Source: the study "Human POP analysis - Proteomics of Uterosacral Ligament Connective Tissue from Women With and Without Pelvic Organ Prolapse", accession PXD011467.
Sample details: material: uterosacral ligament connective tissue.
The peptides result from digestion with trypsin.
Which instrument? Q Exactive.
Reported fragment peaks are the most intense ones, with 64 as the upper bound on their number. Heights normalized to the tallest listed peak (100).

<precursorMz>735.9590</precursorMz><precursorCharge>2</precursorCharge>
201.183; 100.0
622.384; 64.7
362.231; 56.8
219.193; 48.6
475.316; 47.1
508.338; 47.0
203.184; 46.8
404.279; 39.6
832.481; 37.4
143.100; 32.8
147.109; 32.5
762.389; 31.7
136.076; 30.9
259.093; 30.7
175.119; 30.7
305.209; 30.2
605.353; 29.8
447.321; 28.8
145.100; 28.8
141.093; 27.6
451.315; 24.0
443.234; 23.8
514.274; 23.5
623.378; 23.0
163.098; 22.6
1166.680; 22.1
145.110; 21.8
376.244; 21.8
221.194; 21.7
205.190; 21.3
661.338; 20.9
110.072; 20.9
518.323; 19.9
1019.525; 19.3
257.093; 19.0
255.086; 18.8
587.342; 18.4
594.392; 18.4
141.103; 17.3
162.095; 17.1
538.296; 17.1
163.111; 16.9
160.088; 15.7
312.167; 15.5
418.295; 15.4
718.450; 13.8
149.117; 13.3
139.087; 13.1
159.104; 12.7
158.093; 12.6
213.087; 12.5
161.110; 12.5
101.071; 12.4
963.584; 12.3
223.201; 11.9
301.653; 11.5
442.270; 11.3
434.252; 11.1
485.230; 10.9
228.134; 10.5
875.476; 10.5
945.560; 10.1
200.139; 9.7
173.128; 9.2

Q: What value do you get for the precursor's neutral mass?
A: The neutral mass is 1469.903 Da, from (m/z − 1.00728) × 2.

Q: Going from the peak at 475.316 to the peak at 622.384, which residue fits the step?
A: Observed 147.068, residue mass 147.068, matched to phenylalanine (F).

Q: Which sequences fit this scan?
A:
1. [iTRAQ8plex]-GLFIIDGK[iTRAQ8plex], probability 98%

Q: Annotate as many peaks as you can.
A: 451.315 y1, 508.338 y2, 362.231 b1, 475.316 b2, 622.384 b3, 963.584 b6, 605.353 y3-H2O, 718.450 y4-H2O, 945.560 b6-H2O, 447.321 a2, 594.392 a3, 305.209 cleaved tag

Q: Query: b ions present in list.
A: b1, b2, b3 and b6.

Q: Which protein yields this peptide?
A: Peroxiredoxin-2 (PRDX2, P32119), residues 128 to 135.

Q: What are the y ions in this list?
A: y1 and y2.

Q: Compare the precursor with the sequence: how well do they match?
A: Using the theoretical m/z of 735.9606, one obtains an error of -2.2 ppm.